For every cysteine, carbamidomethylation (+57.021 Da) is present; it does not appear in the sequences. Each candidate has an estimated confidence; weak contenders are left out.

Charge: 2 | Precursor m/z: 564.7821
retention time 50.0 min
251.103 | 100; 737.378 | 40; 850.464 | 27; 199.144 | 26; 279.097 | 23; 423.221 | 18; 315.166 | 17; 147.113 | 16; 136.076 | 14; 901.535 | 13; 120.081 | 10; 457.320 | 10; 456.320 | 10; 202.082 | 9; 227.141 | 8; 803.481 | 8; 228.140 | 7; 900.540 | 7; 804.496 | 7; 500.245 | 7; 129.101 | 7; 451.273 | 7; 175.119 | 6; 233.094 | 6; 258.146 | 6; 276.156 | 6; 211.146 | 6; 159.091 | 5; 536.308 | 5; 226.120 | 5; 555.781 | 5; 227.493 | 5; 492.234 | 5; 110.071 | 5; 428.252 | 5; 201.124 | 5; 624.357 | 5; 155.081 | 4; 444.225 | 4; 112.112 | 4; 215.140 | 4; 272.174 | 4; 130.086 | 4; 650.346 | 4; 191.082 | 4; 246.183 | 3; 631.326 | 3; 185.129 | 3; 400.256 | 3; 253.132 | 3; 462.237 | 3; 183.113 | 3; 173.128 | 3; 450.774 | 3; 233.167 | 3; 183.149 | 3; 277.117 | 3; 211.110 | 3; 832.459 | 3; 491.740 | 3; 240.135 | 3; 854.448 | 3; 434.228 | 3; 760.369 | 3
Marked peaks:
| m/z | ion |
|---|---|
| 147.113 | y1 |
| 276.156 | y2 |
| 423.221 | y3 |
| 536.308 | y4 |
| 650.346 | y5 |
| 737.378 | y6 |
| 850.464 | y7 |
| 279.097 | b2 |
| 129.101 | y1-H2O |
| 130.086 | y1-NH3 |
| 258.146 | y2-H2O |
| 832.459 | y7-H2O |
| 251.103 | a2 |
| 555.781 | precursor-H2O^2 |
| 173.128 | int LS-CO |
| 183.113 | int LS-H2O |
| 201.124 | int LS |
| 202.082 | int SN |
| 277.117 | int FE |
| 315.166 | int LSN |
| 428.252 | int LSNI |
| 120.081 | Imm-F |
| 136.076 | Imm-Y |
Proposed peptides:
1. DYLSNIFEK	0.99
Monoisotopic mass: 1127.5499 Da
Precursor error: -0.2 ppm
Intensity explained: 59%
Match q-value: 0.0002
Taxon: Bos taurus
Observed mass: 1127.550 Da
Stretches of unproven order: D1-Y2

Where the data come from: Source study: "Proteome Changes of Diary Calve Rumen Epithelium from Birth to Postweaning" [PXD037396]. Source organism: Bos taurus. Recorded for this sample: strain: Holstein; material: rumen epithelium. Digestion protease: trypsin. The spectra come from Q Exactive HF, and fragmentation was by HCD.